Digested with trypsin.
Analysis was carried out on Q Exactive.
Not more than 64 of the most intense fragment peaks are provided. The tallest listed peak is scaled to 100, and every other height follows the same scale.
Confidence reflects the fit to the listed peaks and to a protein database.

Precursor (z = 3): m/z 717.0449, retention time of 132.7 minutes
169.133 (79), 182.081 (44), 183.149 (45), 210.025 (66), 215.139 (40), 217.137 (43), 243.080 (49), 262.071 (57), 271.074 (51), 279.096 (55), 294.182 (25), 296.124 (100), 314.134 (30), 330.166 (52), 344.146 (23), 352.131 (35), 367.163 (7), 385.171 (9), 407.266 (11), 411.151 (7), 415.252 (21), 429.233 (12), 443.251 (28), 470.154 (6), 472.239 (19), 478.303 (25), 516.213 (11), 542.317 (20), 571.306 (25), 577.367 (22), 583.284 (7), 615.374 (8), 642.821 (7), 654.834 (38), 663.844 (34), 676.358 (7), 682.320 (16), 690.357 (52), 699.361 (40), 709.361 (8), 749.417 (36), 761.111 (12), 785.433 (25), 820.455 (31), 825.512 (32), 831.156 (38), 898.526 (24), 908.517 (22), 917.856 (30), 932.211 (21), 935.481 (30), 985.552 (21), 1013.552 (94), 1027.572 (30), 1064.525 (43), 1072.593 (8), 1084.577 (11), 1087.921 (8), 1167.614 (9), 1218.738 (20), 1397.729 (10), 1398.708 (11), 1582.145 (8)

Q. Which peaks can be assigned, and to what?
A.
182.08: y1
296.12: y2
215.14: b2
330.17: b3
443.25: b4
542.32: b5
785.43: b7
898.53: b8
1013.55: b9
663.84: b12++
1397.73: b13
699.36: b13++
279.10: y2-NH3
654.83: b12-H2O++
690.36: b13-H2O++
415.25: a4
985.55: a9
314.13: int(PDT)
344.15: int(DLD)
385.17: int(PDTA)
429.23: int(TDIV)
472.24: int(KDLD)
516.21: int(PDTAM)

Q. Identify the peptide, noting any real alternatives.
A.
* ITDIVKDLDPDTAMVLINY (confidence 0.99)

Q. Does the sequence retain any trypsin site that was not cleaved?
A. After K6; 1 in total.

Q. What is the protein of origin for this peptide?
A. Alpha-1-antitrypsin homolog (LOC106608112, A0A1S3SAE4), residues 201 to 219.

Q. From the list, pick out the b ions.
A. b2, b3, b4, b5, b7, b8, b9, b12 and b13.